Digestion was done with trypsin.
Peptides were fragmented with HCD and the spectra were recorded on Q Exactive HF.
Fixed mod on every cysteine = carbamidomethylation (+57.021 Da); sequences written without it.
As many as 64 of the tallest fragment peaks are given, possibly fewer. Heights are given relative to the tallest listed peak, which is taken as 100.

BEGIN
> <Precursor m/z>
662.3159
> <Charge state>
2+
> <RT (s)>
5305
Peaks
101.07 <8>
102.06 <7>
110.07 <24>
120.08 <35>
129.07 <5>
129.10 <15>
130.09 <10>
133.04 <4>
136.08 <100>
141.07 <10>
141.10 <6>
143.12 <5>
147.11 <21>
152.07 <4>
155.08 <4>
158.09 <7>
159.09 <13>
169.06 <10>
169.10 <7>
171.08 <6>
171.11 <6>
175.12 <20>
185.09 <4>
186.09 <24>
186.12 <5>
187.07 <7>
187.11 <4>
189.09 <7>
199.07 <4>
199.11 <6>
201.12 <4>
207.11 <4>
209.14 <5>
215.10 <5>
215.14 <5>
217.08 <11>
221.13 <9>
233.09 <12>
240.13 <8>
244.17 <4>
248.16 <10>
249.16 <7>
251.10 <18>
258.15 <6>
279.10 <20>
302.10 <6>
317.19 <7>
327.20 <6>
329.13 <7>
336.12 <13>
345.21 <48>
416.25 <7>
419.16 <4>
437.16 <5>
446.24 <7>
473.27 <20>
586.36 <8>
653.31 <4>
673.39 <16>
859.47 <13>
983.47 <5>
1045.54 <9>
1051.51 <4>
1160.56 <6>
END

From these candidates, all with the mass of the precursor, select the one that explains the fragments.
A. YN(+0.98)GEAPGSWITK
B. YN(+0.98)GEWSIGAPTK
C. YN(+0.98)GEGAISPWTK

B (YN(+0.98)GEWSIGAPTK). The b and y ions that match come to 7 for A, 12 for B and 7 for C.

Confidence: confident, 99%
What each peak is: {"Y immonium": 136.08, "y(3)": 345.21, "y(1)": 147.11, "y(5)": 473.27, "b(2)": 279.10, "a(2)": 251.10, "y(7)": 673.39, "y(1)-H2O": 129.10, "y(8)": 859.47, "b(3)": 336.12, "W immonium": 159.09, "internal GE-H2O": 169.06, "y(1)-NH3": 130.09, "y(2)": 248.16, "y(10)": 1045.54, "internal SIG-H2O": 240.13, "y(6)": 586.36, "internal GA-CO": 101.07, "E immonium": 102.06, "internal AP": 169.10, "internal GE": 187.07, "y(4)": 416.25, "internal SIG": 258.15, "internal AP-CO": 141.10, "internal PT": 199.11, "y(3)-H2O": 327.20, "internal IG": 171.11, "internal N(+0.98)GE": 302.10, "y(11)": 1160.56, "internal IG-CO": 143.12, "internal GA": 129.07, "internal SI": 201.12, "prec-H2O^2": 653.31}